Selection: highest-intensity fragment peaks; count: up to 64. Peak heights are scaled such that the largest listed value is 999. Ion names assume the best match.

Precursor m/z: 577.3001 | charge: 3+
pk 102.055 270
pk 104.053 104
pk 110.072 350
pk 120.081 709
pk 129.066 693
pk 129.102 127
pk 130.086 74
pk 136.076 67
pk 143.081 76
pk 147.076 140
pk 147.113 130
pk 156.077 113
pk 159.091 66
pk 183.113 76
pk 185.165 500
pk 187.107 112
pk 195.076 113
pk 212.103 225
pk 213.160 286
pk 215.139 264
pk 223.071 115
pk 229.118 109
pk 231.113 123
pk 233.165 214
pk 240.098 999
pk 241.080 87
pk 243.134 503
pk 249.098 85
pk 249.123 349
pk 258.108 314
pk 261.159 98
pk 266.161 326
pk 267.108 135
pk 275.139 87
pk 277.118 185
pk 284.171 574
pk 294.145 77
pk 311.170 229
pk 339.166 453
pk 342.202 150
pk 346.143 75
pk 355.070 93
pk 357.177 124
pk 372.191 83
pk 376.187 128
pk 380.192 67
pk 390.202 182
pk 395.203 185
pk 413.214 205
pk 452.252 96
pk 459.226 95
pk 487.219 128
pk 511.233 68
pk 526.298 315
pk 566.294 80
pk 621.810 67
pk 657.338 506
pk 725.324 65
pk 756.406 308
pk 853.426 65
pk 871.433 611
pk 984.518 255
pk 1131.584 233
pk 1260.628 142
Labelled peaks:
240.098	b2-H2O
120.081	imm F
871.433	y7
284.171	y2
657.338	y5
243.134	internal-IE
185.165	internal-VI-CO
339.166	b3-H2O
110.072	imm H
249.123	internal-EF-CO
266.161	y2-H2O
526.298	y4
258.108	b2
756.406	y6
213.160	internal-VI
102.055	a1
215.139	internal-IE-CO
984.518	y8
1131.584	y9
233.165	internal-FL-CO
413.214	y3
395.203	y3-H2O
277.118	internal-EF
390.202	internal-IEF
342.202	internal-VIE
1260.628	y10
267.108	internal-EH
147.113	y1
376.187	internal-FLD
129.102	y1-H2O
357.177	b3
229.118	internal-LD
104.053	imm M
261.159	internal-FL
452.252	b4-H2O
459.226	internal-LDVM
241.080	b2-NH3
249.098	internal-EH-H2O
372.191	internal-IEF-H2O
566.294	y9(2+)
346.143	internal-DVM
130.086	y1-NH3
511.233	internal-MLEH
621.810	y10-H2O(2+)
380.192	internal-LEH
853.426	y7-H2O
Best match: EQVIEFLDVMLEHK
Certainty: 99%
Alternative assignments: none close
Mods: none | Calculated mass: 1728.8757 Da | Error: +1.6 ppm | Matched intensity: 81% | Bond coverage: 12 of 13 | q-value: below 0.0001 | Protein match: Translocation protein SEC62 (Trp1, Q9VL49) | Taxon: Drosophila melanogaster | Order taken from the database: E1-Q2

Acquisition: The biological material was derived from Drosophila melanogaster. Proteolytic enzyme: trypsin. Recorded with HCD fragmentation (instrument: Q Exactive).